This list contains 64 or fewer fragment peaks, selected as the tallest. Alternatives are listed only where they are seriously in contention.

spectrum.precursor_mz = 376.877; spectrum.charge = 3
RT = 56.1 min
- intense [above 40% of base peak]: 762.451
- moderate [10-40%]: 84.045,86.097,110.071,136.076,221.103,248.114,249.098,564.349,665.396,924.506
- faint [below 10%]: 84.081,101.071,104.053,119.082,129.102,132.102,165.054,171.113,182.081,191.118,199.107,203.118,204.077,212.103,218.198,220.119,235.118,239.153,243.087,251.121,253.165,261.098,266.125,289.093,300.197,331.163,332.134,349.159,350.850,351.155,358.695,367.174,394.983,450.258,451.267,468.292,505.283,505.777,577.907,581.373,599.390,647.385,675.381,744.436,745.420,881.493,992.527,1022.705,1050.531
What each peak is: {"y1": 182.081, "y3": 451.267, "y4": 564.349, "y5": 665.396, "y6": 762.451, "y7^2": 450.258, "b3": 367.174, "y5-H2O": 647.385, "y6-H2O": 744.436, "y6-NH3": 745.420, "y7-H2O": 881.493, "y8-H2O^2": 505.283, "y8-NH3^2": 505.777, "b2-H2O": 212.103, "b3-H2O": 349.159, "internal PT-CO": 171.113, "internal PT": 199.107, "internal HP": 235.118, "internal QH": 266.125, "internal PTLR": 468.292, "internal PTLRL": 581.373, "imm. Q-NH3": 84.045, "imm. L/I": 86.097, "imm. Q": 101.071, "imm. H": 110.071, "imm. Y": 136.076}
Top candidate: TQHPTLRLY
Confidence: confident, 99%
Lower-ranked matches: none found
Mods: none
Molecular formula: C51H81N15O14
Calculated mass: 1127.6087 Da
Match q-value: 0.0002
Protein: Cleavage stimulation factor subunit 1 (CSTF1, Q05048)
Protein positions: 236-244
Protein's organism: Homo sapiens
Observed mass: 1127.609 Da

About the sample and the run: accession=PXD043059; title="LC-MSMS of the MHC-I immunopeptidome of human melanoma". Source organism: Homo sapiens. Sample details: extract: MHC class I immunoprecipitated peptides. Sample preparation did not include digestion with a protease. Measured on orbitrap.